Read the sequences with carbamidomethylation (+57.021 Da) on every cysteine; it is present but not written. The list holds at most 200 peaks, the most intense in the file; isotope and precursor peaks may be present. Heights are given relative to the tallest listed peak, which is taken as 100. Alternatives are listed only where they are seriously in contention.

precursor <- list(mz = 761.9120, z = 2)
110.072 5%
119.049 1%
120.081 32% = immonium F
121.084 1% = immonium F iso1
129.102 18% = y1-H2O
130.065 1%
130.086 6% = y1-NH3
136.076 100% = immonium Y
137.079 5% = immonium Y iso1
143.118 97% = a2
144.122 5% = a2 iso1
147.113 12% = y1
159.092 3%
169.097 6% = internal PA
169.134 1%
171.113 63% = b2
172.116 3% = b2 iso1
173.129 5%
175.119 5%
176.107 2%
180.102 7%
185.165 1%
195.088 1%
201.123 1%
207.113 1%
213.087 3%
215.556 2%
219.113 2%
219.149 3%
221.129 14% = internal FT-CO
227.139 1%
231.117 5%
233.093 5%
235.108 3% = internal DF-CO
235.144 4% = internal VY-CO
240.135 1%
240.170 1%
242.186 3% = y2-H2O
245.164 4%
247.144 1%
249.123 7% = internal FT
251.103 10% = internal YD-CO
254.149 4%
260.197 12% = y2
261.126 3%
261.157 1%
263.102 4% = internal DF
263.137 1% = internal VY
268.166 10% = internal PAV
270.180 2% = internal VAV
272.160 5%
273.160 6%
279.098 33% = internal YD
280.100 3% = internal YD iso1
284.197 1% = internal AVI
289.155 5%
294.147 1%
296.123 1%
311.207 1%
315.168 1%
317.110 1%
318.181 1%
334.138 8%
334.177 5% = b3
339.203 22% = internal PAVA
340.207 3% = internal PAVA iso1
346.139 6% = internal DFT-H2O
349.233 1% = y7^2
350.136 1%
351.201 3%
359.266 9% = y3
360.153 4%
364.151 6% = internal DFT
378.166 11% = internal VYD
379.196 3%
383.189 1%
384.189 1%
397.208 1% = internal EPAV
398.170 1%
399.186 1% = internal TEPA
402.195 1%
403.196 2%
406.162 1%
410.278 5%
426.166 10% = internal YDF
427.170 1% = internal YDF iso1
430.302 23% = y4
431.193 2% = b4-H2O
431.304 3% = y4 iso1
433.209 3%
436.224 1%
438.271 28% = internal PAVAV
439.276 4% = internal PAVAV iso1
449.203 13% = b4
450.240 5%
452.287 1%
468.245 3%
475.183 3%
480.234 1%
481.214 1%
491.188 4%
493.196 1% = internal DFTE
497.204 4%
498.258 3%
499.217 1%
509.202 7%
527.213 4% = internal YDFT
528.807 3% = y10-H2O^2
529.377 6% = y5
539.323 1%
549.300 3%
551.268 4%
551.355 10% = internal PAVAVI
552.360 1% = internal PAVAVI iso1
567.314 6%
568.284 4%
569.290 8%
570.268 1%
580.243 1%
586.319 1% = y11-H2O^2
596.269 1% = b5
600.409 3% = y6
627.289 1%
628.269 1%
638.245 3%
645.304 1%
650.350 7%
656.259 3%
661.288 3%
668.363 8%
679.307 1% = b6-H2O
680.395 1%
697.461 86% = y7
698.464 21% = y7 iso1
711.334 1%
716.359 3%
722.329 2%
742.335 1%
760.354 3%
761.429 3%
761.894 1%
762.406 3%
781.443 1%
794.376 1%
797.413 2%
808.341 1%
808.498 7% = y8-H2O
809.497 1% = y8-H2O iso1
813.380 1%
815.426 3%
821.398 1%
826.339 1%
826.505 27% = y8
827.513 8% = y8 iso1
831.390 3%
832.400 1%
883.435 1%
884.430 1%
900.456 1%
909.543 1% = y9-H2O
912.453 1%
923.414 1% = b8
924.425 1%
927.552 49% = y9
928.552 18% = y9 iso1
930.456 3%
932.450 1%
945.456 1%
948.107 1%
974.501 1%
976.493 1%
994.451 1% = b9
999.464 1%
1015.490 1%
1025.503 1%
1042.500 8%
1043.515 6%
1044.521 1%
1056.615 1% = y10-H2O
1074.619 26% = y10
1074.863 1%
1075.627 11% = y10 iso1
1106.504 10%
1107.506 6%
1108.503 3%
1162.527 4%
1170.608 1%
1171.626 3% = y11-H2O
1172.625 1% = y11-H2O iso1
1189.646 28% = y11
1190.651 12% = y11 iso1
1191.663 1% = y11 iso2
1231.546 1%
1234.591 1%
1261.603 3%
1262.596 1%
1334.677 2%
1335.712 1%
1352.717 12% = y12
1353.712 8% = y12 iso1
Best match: AVYDFTEPAVAVIK (0.99)
Explained intensity: 75%
Bond coverage: 12 of 13
From protein: Bifunctional purine biosynthesis protein PurH (purH, Q0RRJ4)
Species: Frankia alni
Neutral mass: 1521.809 Da
Order not fixed by the main ion series: A1-V2

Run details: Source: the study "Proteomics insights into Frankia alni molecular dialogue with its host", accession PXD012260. The sample was obtained from Frankia alni ACN14a. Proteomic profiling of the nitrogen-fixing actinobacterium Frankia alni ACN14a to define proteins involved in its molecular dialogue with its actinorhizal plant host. The sample: strain: ACN14a. The sample was digested using trypsin. The mass spectrometer used for acquisition was Q Exactive.